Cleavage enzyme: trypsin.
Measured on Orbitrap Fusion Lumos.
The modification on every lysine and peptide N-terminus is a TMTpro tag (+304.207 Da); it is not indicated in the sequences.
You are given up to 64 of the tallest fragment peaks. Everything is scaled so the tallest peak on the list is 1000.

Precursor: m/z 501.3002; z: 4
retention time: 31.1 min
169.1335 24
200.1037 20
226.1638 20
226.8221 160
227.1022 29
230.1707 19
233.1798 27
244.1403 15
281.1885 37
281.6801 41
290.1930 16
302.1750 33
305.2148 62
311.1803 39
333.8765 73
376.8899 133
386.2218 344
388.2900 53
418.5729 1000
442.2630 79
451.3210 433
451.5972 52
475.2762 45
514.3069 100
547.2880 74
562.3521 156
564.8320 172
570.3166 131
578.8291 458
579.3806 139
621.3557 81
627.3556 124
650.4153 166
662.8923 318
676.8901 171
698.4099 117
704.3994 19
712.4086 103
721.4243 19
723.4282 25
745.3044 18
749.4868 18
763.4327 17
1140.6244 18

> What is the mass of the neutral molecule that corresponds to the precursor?
Applying (m/z − 1.00728) × 4 yields 2001.172 Da.

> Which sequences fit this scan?
* RGRPGQAEPVAQK, probability 99%

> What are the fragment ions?
b9(3+) 418.5729
b8(2+) 578.8291
y1 451.3210
b8(3+) 386.2218
b10(2+) 676.8901
y3 650.4153
y2-NH3 562.3521
y2 579.3806
b8-NH3(2+) 570.3166
b9(2+) 627.3556
b11(2+) 712.4086
b7(2+) 514.3069
cleaved tag 305.2148
b10(3+) 451.5972
b11(3+) 475.2762
y2-NH3(2+) 281.6801
int. GRP 311.1803
int. EP 227.1022
y1(2+) 226.1638
int. QA 200.1037
y4 749.4868
y2(2+) 290.1930

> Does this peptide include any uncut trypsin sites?
1 missed, following R1.